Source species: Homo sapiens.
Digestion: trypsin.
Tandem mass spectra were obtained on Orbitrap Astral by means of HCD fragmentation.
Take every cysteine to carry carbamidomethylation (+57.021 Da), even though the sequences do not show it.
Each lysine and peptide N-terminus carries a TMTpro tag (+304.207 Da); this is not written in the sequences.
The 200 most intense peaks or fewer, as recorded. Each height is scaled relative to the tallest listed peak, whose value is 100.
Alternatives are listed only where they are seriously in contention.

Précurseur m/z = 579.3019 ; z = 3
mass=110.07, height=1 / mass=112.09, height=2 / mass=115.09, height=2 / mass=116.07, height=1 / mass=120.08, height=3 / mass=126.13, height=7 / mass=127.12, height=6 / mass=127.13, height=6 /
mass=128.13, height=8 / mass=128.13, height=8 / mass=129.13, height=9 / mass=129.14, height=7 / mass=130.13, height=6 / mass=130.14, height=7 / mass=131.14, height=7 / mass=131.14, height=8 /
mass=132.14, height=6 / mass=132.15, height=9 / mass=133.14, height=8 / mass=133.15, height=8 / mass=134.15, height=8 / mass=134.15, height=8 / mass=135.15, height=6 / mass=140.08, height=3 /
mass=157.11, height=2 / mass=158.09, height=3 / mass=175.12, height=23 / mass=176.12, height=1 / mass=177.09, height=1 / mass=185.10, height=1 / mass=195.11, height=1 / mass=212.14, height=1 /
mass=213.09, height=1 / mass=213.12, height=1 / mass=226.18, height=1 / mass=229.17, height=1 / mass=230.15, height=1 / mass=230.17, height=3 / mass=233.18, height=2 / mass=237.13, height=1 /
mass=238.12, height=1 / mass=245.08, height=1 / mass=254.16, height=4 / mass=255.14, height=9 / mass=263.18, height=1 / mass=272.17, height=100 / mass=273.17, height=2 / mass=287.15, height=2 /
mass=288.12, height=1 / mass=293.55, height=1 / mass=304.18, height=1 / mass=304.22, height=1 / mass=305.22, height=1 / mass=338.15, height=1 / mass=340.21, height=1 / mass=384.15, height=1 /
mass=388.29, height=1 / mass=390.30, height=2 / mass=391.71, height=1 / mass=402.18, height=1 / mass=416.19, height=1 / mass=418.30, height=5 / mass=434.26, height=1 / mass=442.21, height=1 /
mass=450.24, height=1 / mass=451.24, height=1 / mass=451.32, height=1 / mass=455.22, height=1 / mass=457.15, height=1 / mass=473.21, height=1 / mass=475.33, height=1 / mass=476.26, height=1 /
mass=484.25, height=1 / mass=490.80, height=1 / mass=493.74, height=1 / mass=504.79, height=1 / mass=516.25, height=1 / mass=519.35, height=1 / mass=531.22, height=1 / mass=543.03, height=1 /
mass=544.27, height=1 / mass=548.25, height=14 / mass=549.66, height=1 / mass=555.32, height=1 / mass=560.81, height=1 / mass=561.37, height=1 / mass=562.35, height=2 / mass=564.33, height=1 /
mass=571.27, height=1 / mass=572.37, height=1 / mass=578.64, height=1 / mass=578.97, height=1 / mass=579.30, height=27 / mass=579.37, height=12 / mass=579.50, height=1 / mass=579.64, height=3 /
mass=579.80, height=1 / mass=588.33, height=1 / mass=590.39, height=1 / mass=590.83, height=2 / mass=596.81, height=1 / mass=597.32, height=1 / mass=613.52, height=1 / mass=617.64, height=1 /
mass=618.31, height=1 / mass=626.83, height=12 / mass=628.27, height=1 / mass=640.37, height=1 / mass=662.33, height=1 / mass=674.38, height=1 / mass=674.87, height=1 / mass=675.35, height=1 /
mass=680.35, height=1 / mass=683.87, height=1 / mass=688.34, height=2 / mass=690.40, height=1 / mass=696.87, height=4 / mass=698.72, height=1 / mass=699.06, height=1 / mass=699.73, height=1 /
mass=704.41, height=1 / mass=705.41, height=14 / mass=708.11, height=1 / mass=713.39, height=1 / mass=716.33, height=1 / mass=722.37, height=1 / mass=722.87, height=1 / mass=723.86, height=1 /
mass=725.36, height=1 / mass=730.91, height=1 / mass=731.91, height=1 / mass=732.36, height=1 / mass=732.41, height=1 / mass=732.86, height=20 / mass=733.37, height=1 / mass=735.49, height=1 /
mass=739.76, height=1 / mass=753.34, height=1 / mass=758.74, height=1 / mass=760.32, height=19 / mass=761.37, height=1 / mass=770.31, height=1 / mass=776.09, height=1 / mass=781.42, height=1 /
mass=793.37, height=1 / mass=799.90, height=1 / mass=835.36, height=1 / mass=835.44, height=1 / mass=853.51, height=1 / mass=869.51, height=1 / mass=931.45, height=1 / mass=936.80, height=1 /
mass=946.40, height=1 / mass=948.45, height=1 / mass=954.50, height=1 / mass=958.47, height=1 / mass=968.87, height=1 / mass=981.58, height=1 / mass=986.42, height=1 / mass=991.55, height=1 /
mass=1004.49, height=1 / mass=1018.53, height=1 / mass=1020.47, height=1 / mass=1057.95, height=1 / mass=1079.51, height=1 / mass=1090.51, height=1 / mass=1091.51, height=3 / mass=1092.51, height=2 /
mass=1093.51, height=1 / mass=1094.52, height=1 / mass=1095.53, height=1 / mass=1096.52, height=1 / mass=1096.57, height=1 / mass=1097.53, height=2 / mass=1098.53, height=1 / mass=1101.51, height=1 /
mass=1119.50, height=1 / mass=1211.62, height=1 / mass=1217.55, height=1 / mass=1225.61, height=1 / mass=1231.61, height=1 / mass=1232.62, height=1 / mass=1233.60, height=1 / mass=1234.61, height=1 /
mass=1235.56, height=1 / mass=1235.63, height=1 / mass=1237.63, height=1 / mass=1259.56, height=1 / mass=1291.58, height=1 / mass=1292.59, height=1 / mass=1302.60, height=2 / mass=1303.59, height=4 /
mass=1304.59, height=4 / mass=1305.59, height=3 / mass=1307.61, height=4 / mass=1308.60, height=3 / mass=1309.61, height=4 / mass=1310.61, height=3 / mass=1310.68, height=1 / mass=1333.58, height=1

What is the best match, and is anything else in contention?
- LTADFREDPDPR	99%

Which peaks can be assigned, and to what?
175.12 (y(1)); 272.17 (y(2)); 484.25 (y(4)); 516.25 (y(8)^2+); 1217.55 (y(10)); 418.30 (b(1)); 519.35 (b(2)); 590.39 (b(3)); 705.41 (b(4)); 504.79 (b(6)^2+); 626.83 (b(8)^2+); 675.35 (b(9)^2+); 732.86 (b(10)^2+); 157.11 (y(1)-H2O); 158.09 (y(1)-NH3); 254.16 (y(2)-H2O); 255.14 (y(2)-NH3); 572.37 (b(3)-H2O); 991.55 (b(6)-NH3); 560.81 (b(7)-NH3^2+); 1235.63 (b(8)-NH3); 618.31 (b(8)-NH3^2+); 723.86 (b(10)-H2O^2+); 390.30 (a(1)); 579.30 (prec^3+); 213.09 (int(DP)); 245.08 (int(ED)); 288.12 (int(TAD)); 304.18 (int(FR)); 457.15 (int(EDPD)); 548.25 (int(DFRE)); 112.09 (immonium R-NH3); 120.08 (immonium F); 305.22 (whole tag); 126.13 (reporter ion); 127.12 (reporter ion); 127.13 (reporter ion); 128.13 (reporter ion); 128.13 (reporter ion); 129.13 (reporter ion); 129.14 (reporter ion); 130.13 (reporter ion); 130.14 (reporter ion); 131.14 (reporter ion); 131.14 (reporter ion); 132.14 (reporter ion); 132.15 (reporter ion); 133.14 (reporter ion); 133.15 (reporter ion); 134.15 (reporter ion); 134.15 (reporter ion); 135.15 (reporter ion); 176.12 (y(1) 13C); 273.17 (y(2) 13C); 579.64 (prec^3+ 13C); 733.37 (b(10)^2+ 13C)

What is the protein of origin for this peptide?
Aspartate aminotransferase, cytoplasmic (GOT1, P17174), residues 21 to 32.

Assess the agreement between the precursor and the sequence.
Error in ppm: -1.3 (calculated m/z 579.3027).

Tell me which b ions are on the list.
b1, b2, b3, b4, b6, b8, b9 and b10.